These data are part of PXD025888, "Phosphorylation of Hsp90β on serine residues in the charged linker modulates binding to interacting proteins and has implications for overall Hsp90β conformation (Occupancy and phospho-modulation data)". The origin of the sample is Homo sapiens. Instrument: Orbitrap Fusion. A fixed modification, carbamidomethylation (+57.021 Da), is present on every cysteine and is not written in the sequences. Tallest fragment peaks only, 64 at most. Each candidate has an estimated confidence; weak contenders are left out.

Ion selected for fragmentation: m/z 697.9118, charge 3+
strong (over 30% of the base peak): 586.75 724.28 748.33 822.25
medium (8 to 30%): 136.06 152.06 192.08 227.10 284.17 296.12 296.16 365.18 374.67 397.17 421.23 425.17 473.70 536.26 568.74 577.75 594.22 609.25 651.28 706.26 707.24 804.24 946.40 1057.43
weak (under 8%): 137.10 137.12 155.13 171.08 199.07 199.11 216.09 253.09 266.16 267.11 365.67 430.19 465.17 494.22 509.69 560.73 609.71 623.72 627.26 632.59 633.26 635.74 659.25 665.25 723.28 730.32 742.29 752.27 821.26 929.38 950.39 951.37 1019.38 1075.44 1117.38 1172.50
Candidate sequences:
  R(+10)ES(ph)EDDPES(ph)EPDDHEK(+8): 0.99
Mods: a heavy SILAC label on R1, phosphorylation on S3, phosphorylation on S9 and a heavy SILAC label on K16
Elemental formula: C63[13C]12H114N16[15N]6O43P2
Precursor mass error: +1.2 ppm
From protein: Intron Large complex component GCFC2 (GCFC2, P16383)
Protein's organism: Homo sapiens
Assignments:
m/z 155.13: y1 +K(+8)
m/z 284.17: y2 +E
m/z 421.23: y3 +H
m/z 536.26: y4 +D
m/z 651.28: y5 +D
m/z 748.33: y6 +P
m/z 374.67: y6++
m/z 635.74: y10++
m/z 296.16: b2 +R(+10)E
m/z 822.25: b6
m/z 137.12: y1-H2O
m/z 266.16: y2-H2O
m/z 730.32: y6-H2O
m/z 365.67: y6-H2O++
m/z 430.19: y7-H2O++
m/z 946.40: y8-H3PO4
m/z 473.70: y8-H3PO4++
m/z 1075.44: y9-H3PO4
m/z 1172.50: y10-H3PO4
m/z 586.75: y10-H3PO4++
m/z 365.18: b3-H3PO4
m/z 494.22: b4-H3PO4
m/z 609.25: b5-H3PO4
m/z 724.28: b6-H3PO4
m/z 804.24: b6-H2O
m/z 1117.38: b9-H3PO4
m/z 623.72: b10-H3PO4++
m/z 665.25: p-H3PO4+++
m/z 199.11: internal PE-CO
m/z 227.10: internal PE
m/z 253.09: internal DH
m/z 267.11: internal HE
m/z 465.17: internal PDDH
m/z 594.22: internal PDDHE